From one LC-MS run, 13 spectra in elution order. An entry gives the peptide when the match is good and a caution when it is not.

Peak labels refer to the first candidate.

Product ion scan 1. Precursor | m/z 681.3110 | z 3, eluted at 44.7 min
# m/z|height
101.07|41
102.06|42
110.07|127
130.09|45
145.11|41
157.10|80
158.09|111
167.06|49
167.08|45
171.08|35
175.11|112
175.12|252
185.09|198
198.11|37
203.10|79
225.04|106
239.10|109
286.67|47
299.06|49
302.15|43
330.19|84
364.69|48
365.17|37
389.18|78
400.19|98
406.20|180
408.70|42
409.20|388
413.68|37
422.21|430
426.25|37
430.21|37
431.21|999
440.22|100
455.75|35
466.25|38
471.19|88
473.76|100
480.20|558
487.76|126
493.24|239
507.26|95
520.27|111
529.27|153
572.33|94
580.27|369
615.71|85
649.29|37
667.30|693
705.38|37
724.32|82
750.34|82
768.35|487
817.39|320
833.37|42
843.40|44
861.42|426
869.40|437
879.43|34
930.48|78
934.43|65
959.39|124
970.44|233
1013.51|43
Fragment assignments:
intact tag	145.11
y1-17	158.09
internal TT-28	175.11
y1	175.12
internal TT-18	185.09
internal TT	203.10
b4-98^2+	286.67
y3-17	302.15
b5-98^2+	330.19
y4-17	389.18
y4	406.20
b6-18^2+	413.68
b7-98^2+	431.21
b7-18^2+	471.19
b7^2+	480.20
b8-98^2+	487.76
y5	493.24
b4-98	572.33
y6	580.27
y7-18	649.29
y7	667.30
y8-18	750.34
y8	768.35
b7-98	861.42
y9	869.40
b7	959.39
y10	970.44
Match: (+144.10)-RTTS(+79.97)SSDLTTTSSSSGSR (confidence 0.55); (+144.10)-RTT(+79.97)SSSDLTTTSSSSGSR (confidence 0.25); (+144.10)-RT(+79.97)TSSSDLTTTSSSSGSR (confidence 0.15); (+144.10)-RTTSS(+79.97)SDLTTTSSSSGSR (confidence 0.05)
The peaks do not settle the modification site.

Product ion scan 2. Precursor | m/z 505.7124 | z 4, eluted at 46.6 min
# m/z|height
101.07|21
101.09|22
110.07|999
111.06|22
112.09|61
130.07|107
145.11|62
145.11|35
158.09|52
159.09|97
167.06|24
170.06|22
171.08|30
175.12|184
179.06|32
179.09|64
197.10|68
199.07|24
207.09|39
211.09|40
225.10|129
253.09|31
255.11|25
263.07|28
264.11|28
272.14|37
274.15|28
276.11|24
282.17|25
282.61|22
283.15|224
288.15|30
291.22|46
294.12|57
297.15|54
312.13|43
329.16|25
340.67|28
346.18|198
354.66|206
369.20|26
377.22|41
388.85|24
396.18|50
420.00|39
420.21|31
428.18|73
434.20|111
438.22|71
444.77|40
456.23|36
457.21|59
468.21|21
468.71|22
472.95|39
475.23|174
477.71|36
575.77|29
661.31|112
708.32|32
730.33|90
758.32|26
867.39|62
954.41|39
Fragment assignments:
Imm-H	110.07
Imm-R-17	112.09
intact tag	145.11
y1-17	158.09
Imm-W	159.09
y1	175.12
internal SH-28	197.10
internal SH-18	207.09
internal SH	225.10
internal HD	253.09
internal DM(+15.99)	263.07
y2-17	272.14
b1	282.17
b4-18^2+	288.15
internal SSH-18	294.12
b4^2+	297.15
internal SSH	312.13
y3-17	329.16
y3	346.18
b5^2+	354.66
b2	369.20
b6^2+	428.18
y7-98^2+	434.20
b3-18	438.22
b3	456.23
y4-18	457.21
y4	475.23
y8-98^2+	477.71
y5	661.31
b5	708.32
y6-98	730.33
y7-98	867.39
y8-98	954.41
Match: (+144.10)-HSSHDM(+15.99)LSHS(+79.97)WEGNR (confidence 0.99)

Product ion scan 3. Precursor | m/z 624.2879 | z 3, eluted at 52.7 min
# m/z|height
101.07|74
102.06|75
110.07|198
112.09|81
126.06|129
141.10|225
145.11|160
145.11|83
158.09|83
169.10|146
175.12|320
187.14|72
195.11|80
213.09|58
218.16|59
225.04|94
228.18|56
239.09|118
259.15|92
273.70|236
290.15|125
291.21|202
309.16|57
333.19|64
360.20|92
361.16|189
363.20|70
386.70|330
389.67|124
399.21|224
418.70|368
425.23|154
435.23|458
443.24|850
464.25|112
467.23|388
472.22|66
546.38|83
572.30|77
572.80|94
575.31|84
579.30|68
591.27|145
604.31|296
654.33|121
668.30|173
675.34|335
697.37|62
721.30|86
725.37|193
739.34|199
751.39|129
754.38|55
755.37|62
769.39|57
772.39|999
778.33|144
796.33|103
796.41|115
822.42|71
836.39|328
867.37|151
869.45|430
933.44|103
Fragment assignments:
Imm-R-17	112.09
intact tag	145.11
y1-17	158.09
y1	175.12
b1	259.15
b2	360.20
y3	363.20
y8-64^2+	386.70
y8^2+	418.70
y9-64^2+	435.23
b3-98	443.24
y4	464.25
y9^2+	467.23
y6-64	604.31
y6	668.30
y7-64	675.34
b5-18	721.30
y7	739.34
b7-98	769.39
y8-64	772.39
b6-18	778.33
b6	796.33
y8	836.39
b7	867.37
y9-64	869.45
y9	933.44
Match: (+144.10)-NTT(+79.97)PTGAAPPAGM(+15.99)TSTR (confidence 0.98)

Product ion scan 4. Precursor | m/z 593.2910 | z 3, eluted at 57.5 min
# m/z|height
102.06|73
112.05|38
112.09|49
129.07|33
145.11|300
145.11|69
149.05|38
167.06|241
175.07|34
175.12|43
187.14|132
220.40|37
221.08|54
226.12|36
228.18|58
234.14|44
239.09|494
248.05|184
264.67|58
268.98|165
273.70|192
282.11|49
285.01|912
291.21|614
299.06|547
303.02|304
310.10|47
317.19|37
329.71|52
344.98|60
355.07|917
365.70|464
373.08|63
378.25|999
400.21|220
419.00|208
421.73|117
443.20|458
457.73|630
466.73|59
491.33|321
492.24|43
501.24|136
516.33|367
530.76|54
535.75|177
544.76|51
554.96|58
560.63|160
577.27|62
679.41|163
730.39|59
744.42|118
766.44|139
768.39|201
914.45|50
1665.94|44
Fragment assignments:
Imm-R-17	112.09
intact tag	145.11
b3^2+	264.67
y1	291.21
b5^2+	365.70
y2	378.25
b6-98^2+	400.21
b7-98^2+	457.73
y3	491.33
b8-98^2+	501.24
b9-98^2+	544.76
prec-98^3+	560.63
y5	679.41
b5	730.39
y6	766.44
b7-98	914.45
Match: (+144.10)-LNRSDS(+79.97)DSSTLSK(+144.10) (confidence 0.99)

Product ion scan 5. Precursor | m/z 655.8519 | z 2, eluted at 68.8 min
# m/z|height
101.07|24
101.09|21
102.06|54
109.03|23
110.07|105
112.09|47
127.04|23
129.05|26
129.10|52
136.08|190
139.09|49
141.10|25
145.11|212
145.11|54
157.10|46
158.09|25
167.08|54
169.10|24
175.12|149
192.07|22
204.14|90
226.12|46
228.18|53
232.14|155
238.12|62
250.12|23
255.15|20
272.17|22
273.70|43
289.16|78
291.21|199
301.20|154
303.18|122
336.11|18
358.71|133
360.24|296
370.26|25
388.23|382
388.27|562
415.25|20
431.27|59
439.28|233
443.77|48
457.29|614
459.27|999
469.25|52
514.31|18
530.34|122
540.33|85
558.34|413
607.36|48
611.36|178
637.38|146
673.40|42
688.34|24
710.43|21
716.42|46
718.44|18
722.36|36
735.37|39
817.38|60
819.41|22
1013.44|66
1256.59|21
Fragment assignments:
internal GV-28	129.10
intact tag	145.11
internal GV	157.10
a1	204.14
b1	232.14
b2	289.16
y1	291.21
a3	360.24
y2-18	370.26
b3	388.23
y2	388.27
a4	431.27
y3-98	457.29
b4	459.27
a5	530.34
b5-18	540.33
b5	558.34
b6-18	637.38
Match: (+144.10)-SGVAVPTS(+79.97)PK(+144.10) (confidence 0.98)

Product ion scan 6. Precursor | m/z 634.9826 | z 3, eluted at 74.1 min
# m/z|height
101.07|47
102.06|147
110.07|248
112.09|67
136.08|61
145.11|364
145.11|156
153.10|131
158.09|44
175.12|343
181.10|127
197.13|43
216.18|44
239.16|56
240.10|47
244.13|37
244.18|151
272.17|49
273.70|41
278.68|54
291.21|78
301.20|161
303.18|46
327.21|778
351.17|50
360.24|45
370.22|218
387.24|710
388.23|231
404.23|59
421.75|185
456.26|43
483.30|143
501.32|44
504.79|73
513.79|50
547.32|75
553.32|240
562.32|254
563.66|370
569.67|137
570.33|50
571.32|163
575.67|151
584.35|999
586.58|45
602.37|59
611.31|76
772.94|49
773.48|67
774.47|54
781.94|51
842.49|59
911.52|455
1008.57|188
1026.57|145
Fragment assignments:
Imm-Q	101.07
Imm-R-17	112.09
intact tag	145.11
y1-17	158.09
y1	175.12
a1	216.18
b1	244.18
b2	301.20
y2	303.18
a3	360.24
b3-18	370.22
y5^2+	387.24
b3	388.23
y3	404.23
y6-98^2+	421.75
b4-18	483.30
b4	501.32
y8-98^2+	513.79
y9-98^2+	562.32
b5-98	584.35
y9^2+	611.31
y5	773.48
y6-98	842.49
y8-98	1026.57
Match: (+144.10)-VGSLT(+79.97)PPSS(+79.97)PK(+144.10)TQR (confidence 0.95)

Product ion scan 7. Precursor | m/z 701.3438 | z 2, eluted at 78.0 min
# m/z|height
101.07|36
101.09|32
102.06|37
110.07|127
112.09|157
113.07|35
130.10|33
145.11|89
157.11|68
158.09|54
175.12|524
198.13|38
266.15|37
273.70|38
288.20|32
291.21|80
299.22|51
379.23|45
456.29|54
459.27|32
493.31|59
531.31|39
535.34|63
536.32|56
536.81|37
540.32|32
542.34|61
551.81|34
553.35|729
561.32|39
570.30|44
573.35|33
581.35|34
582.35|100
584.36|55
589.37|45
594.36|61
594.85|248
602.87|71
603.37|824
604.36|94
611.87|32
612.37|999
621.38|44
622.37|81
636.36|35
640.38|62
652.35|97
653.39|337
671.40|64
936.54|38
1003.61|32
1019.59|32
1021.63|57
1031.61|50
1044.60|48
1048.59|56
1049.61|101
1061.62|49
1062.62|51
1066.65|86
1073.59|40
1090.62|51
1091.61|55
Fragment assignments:
Imm-R-17	112.09
intact tag	145.11
y1-18	157.11
y1-17	158.09
y1	175.12
internal PPA	266.15
y2	288.20
internal PPAI	379.23
y4	456.29
y5-17	536.32
y5	553.35
b4-98	584.36
y6-98	622.37
prec-98^2+	652.35
Match: (+144.10)-S(+79.97)LTRS(+79.97)PPAIR (confidence 0.75); (+144.10)-SLT(+79.97)RS(+79.97)PPAIR (confidence 0.20)
The peaks do not settle the modification site.

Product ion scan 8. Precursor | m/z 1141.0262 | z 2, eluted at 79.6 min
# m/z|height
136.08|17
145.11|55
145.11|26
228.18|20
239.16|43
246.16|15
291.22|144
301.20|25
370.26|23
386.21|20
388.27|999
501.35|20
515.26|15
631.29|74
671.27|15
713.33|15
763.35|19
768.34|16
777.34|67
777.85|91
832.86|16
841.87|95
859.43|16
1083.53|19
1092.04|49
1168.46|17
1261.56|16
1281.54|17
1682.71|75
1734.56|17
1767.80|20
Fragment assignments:
Imm-Y	136.08
intact tag	145.11
b1	246.16
y1	291.22
y2-18	370.26
b3-98	386.21
y2	388.27
y3	501.35
b4-98	515.26
b11-98^2+	631.29
b11-18^2+	671.27
b13-98^2+	777.34
b13-98^2+ iso1	777.85
b14-98^2+	841.87
b7-98	859.43
prec-98^2+	1092.04
b11-98	1261.56
b14-98	1682.71
Match: (+144.10)-TAS(+79.97)ETRSEGSEYEEIPK(+144.10) (confidence 0.80); (+144.10)-TASETRS(+79.97)EGSEYEEIPK(+144.10) (confidence 0.05)
The peaks do not settle the modification site.

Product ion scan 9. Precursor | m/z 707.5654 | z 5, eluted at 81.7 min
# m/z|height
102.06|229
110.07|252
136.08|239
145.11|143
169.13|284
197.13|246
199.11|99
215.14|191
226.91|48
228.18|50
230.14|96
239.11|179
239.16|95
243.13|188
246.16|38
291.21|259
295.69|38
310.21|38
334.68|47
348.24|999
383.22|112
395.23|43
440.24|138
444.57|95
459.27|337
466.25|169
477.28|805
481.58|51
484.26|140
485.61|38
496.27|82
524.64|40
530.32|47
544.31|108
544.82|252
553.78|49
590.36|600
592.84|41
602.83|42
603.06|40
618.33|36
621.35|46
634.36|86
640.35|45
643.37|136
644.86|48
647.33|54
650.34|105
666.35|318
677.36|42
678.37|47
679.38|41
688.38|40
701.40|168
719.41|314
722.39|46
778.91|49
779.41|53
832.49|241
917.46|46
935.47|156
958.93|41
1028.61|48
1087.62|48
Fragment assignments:
Imm-E	102.06
Imm-H	110.07
intact tag	145.11
internal PV-28	169.13
internal PV	197.13
internal TP	199.11
internal LE-28	215.14
y3-18^2+	230.14
internal HT	239.11
internal LE	243.13
b1	246.16
y1	291.21
y4^2+	295.69
internal PVL	310.21
b5^2+	334.68
y2	348.24
b2	383.22
y3-18	459.27
b3-18	466.25
y3	477.28
b3	484.26
y4	590.36
b5-18	650.34
y5-18	701.40
y5	719.41
y6	832.49
b8-98	935.47
y8	1028.61
Match: (+144.10)-THTPSPTS(+79.97)PK(+144.10)SNSPQK(+144.10)HT(+79.97)PVLELEGK(+144.10) (confidence 0.20); (+144.10)-THTPSPTS(+79.97)PK(+144.10)SNS(+79.97)PQK(+144.10)HTPVLELEGK(+144.10) (confidence 0.15); (+144.10)-THTPS(+79.97)PTSPK(+144.10)SNSPQK(+144.10)HT(+79.97)PVLELEGK(+144.10) (confidence 0.10); (+144.10)-THTPSPTSPK(+144.10)SNS(+79.97)PQK(+144.10)HT(+79.97)PVLELEGK(+144.10) (confidence 0.10)
The peaks do not settle the modification site.

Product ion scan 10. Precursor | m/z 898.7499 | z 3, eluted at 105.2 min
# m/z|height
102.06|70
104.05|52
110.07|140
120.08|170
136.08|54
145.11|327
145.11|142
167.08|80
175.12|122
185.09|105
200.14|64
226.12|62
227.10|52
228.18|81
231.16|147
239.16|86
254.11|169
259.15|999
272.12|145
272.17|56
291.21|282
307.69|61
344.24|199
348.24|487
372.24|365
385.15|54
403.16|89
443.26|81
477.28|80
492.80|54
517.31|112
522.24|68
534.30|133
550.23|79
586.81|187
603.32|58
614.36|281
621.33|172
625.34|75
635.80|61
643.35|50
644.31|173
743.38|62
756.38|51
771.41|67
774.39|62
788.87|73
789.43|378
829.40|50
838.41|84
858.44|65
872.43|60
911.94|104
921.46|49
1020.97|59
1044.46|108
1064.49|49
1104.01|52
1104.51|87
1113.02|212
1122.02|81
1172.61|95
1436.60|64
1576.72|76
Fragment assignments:
Imm-E	102.06
Imm-M	104.05
Imm-F	120.08
intact tag	145.11
internal PS-18	167.08
internal PS	185.09
a1	231.16
internal PSS-18	254.11
b1	259.15
internal PSS	272.12
y1	291.21
a2	344.24
y2	348.24
b2	372.24
internal PSSM	403.16
y3	477.28
y4	534.30
internal PSSMF	550.23
y11-98^2+	586.81
y5-18	603.32
y5	621.33
b5-18	625.34
y11^2+	635.80
b5	643.35
b6-18	756.38
y7-18	771.41
b6	774.39
y15-98^2+	788.87
y7	789.43
y16-98^2+	838.41
y8-98	858.44
y17-98^2+	911.94
b7	921.46
y19-98^2+	1020.97
y20-98^2+	1064.49
y21-98^2+	1113.02
y11-98	1172.61
y15-98	1576.72
Match: (+144.10)-NLPSSMFVSSDDASRS(+79.97)PASGEGK(+144.10) (confidence 0.90); (+144.10)-NLPSSMFVSSDDAS(+79.97)RSPASGEGK(+144.10) (confidence 0.05)
The peaks do not settle the modification site.

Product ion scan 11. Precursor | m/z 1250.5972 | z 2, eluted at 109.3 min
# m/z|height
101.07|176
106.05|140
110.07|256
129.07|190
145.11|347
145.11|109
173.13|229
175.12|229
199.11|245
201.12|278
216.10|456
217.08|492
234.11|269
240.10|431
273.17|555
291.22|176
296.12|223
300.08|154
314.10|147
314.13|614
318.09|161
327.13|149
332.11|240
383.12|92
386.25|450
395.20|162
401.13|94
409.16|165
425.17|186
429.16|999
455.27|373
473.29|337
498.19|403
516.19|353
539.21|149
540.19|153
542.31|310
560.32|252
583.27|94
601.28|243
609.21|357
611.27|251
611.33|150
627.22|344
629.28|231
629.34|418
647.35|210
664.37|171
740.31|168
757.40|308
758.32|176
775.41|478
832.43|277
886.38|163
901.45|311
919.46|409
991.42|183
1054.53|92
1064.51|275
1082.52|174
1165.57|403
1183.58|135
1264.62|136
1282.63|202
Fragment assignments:
Imm-Q	101.07
y1	106.05
intact tag	145.11
internal LS-28	173.13
internal PT	199.11
internal LS	201.12
y2-18	216.10
y2-17	217.08
y2	234.11
b1	273.17
internal PTD-18	296.12
internal DDS-18	300.08
internal TDD-18	314.10
internal PTD	314.13
internal DDS	318.09
internal TDD	332.11
b2	386.25
internal PTDD	429.16
b3-18	455.27
b3	473.29
internal PTDDS	516.19
b4-18	542.31
b4	560.32
internal PTDDSL	629.28
b5-18	629.34
b5	647.35
b6-18	757.40
b6	775.41
b7	832.43
b8-18	901.45
b8	919.46
y9	991.42
a9	1054.53
b9-18	1064.51
b9	1082.52
b10-18	1165.57
b10	1183.58
b11-18	1264.62
b11	1282.63
Match: (+144.10)-QLSSSQGSYTVVQPTDDSLEQS (confidence 0.99)

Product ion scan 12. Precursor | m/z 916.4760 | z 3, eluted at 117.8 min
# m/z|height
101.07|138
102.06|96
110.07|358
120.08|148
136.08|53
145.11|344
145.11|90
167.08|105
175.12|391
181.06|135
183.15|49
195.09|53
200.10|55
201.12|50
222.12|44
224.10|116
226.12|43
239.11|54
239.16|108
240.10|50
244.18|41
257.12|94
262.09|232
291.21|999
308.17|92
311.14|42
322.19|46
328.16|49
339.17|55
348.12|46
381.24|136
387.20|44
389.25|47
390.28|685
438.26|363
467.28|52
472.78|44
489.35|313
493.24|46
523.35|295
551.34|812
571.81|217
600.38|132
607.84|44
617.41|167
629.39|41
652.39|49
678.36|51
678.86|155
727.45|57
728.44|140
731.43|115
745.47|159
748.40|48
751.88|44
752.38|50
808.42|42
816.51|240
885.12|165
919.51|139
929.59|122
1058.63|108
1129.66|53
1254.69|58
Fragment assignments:
Imm-Q	101.07
Imm-E	102.06
Imm-H	110.07
intact tag	145.11
internal HG	195.09
internal AQ	200.10
b1	244.18
internal QQ	257.12
internal NM(+15.99)	262.09
y1	291.21
internal HGL	308.17
internal AQQ	328.16
internal M(+15.99)AE	348.12
b2	381.24
y2	390.28
b3	438.26
y3	489.35
a4	523.35
b4	551.34
y4-17	600.38
y4	617.41
y5-17	728.44
b6-18	731.43
y5	745.47
y6	816.51
b8-98	919.51
y7	929.59
y8	1058.63
y9	1129.66
Match: (+144.10)-VHGLPTTS(+79.97)PSGVNM(+15.99)AELAQQVVK(+144.10) (confidence 0.60); (+144.10)-VHGLPTT(+79.97)SPSGVNM(+15.99)AELAQQVVK(+144.10) (confidence 0.15); (+144.10)-VHGLPT(+79.97)TSPSGVNM(+15.99)AELAQQVVK(+144.10) (confidence 0.10); (+144.10)-VHGLPTTSPS(+79.97)GVNM(+15.99)AELAQQVVK(+144.10) (confidence 0.05)
The peaks do not settle the modification site.

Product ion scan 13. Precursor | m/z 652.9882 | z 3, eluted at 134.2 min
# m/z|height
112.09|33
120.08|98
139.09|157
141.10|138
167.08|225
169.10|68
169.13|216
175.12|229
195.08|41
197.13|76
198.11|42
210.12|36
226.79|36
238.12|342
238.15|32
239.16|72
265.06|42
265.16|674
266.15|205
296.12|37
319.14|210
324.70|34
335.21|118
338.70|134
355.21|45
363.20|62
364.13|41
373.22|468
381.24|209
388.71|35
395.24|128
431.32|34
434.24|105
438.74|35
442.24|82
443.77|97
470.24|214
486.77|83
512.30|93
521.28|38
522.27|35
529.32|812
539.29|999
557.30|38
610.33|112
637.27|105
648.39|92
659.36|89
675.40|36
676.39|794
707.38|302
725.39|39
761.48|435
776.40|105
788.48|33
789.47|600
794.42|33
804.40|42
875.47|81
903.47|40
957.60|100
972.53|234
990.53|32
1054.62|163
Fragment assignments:
Imm-R-17	112.09
Imm-F	120.08
internal PA-28	141.10
internal PA	169.10
internal PV-28	169.13
y1	175.12
internal PV	197.13
internal S(+79.97)P	265.06
b3^2+	265.16
internal PAP	266.15
y5^2+	319.14
b4^2+	338.70
y3-18	355.21
internal PVS(+79.97)	364.13
y3	373.22
b5^2+	395.24
y4-98	442.24
b6^2+	443.77
b3-17	512.30
b3	529.32
y5-98	539.29
y6-98	610.33
y5	637.27
a4	648.39
b4-17	659.36
b4	676.39
y7-98	707.38
a5	761.48
b5	789.47
b8-98	1054.62
Match: (+144.10)-RIDFIPVS(+79.97)PAPS(+79.97)PTR (confidence 0.98)

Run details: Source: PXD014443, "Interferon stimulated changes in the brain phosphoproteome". The sample material stems from Mus musculus. The sample: material: primary astrocytes; extract: singly phosphorylated peptides; fraction: 2. Enzyme: trypsin. The instrument in this experiment was Q Exactive.